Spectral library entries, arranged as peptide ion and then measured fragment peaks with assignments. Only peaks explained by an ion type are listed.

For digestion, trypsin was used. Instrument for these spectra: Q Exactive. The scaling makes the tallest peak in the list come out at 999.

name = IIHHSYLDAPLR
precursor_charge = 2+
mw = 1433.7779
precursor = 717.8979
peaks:
(110.070,615) (H immonium)
(175.119,174) (y1)
(199.181,33) (a2)
(227.176,40) (b2)
(275.125,194) (internal HH)
(346.224,77) (b3-H2O)
(364.235,292) (b3)
(368.230,65) (y3-NH3)
(385.255,63) (y3)
(456.294,792) (y4)
(527.281,66) (y9-H2O^2)
(536.282,82) (y9^2)
(847.467,159) (y7)
(934.502,999) (y8)
(1071.565,503) (y9)
Estimated probability: 98%

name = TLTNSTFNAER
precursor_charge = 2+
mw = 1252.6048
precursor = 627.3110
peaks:
(87.056,19) (N immonium)
(120.081,32) (F immonium)
(158.092,13) (y1-NH3)
(175.119,145) (y1)
(187.144,980) (a2)
(188.103,11) (internal TN-CO)
(198.088,23) (internal TN-H2O)
(202.083,12) (internal NS)
(215.139,270) (b2)
(216.098,90) (internal TN)
(285.120,16) (internal TNS-H2O)
(298.177,19) (b3-H2O)
(303.131,15) (internal TNS)
(304.163,32) (y2)
(316.188,44) (b3)
(358.174,21) (y3-NH3)
(375.198,44) (y3)
(412.219,14) (b4-H2O)
(472.215,31) (y4-NH3)
(489.243,147) (y4)
(619.283,30) (y5-NH3)
(636.310,335) (y5)
(719.355,11) (y6-H2O)
(737.357,393) (y6)
(806.381,23) (y7-H2O)
(824.391,573) (y7)
(920.423,14) (y8-H2O)
(921.411,129) (y8-NH3)
(938.434,542) (y8)
(1021.473,61) (y9-H2O)
(1022.456,162) (y9-NH3)
(1039.482,999) (y9)
Estimated probability: 99%

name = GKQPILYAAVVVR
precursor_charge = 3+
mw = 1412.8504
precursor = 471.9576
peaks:
(101.072,113) (Q immonium)
(136.076,999) (Y immonium)
(143.118,195) (internal AV-CO)
(158.093,84) (y1-NH3)
(171.113,77) (internal AV)
(171.149,64) (internal VV-CO)
(175.119,419) (y1)
(183.150,171) (internal PI-CO)
(199.144,70) (internal VV)
(207.114,119) (internal YA-CO)
(211.145,94) (internal PI)
(235.109,92) (internal YA)
(242.151,50) (internal AAV)
(257.161,139) (y2-NH3)
(270.181,43) (internal AVV)
(274.188,125) (y2)
(296.174,33) (b3-H2O)
(306.145,39) (internal YAA)
(314.183,90) (b3)
(324.229,32) (internal PIL)
(339.203,34) (internal QPI)
(341.220,73) (internal AAVV)
(356.230,78) (y3-NH3)
(373.256,362) (y3)
(405.214,32) (internal YAAV)
(411.237,21) (b4)
(455.301,24) (y4-NH3)
(496.324,36) (a5)
(506.311,25) (b5-H2O)
(524.321,99) (b5)
(543.362,766) (y5)
(614.399,745) (y6)
(619.392,26) (b6-H2O)
(637.405,151) (b6)
(777.463,493) (y7)
(800.466,38) (b7)
(890.549,51) (y8)
Estimated probability: 99%

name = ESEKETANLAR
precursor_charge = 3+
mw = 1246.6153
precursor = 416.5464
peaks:
(87.055,201) (N immonium)
(101.108,32) (K immonium)
(102.055,474) (a1)
(112.087,23) (R-NH3 immonium)
(158.093,149) (y1-NH3)
(173.092,27) (internal TA)
(175.119,680) (y1)
(185.129,36) (internal LA)
(186.088,26) (internal AN)
(189.087,47) (a2)
(199.072,151) (b2-H2O)
(200.140,55) (internal NL-CO)
(217.083,40) (b2)
(228.135,39) (internal NL)
(246.156,661) (y2)
(342.215,33) (y3-NH3)
(359.241,542) (y3)
(451.762,31) (y8^2)
(456.214,70) (b4-H2O)
(456.257,558) (y4-NH3)
(473.284,999) (y4)
(527.296,302) (y5-NH3)
(544.323,229) (y5)
(585.253,444) (b5-H2O)
(645.372,173) (y6)
(686.305,274) (b6-H2O)
(757.336,41) (b7-H2O)
(774.415,162) (y7)
Estimated probability: 99%

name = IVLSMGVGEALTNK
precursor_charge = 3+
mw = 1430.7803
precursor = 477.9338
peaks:
(102.055,327) (E immonium)
(104.053,269) (M immonium)
(129.102,999) (y1-H2O)
(130.086,213) (y1-NH3)
(147.112,424) (y1)
(185.164,854) (a2)
(213.159,680) (b2)
(244.129,235) (y2-NH3)
(258.108,311) (internal GEA)
(261.155,597) (y2)
(276.100,226) (internal SMG)
(300.192,39) (internal VLS)
(326.242,67) (b3)
(345.176,77) (y3-NH3)
(362.202,863) (y3)
(375.168,75) (internal SMGV)
(389.184,179) (internal LSMG)
(475.287,357) (y4)
(528.309,55) (y5-H2O)
(546.324,558) (y5)
(583.321,55) (b6-H2O)
(675.372,76) (y6)
(715.365,51) (y7-NH3)
(732.387,481) (y7)
Estimated probability: 99%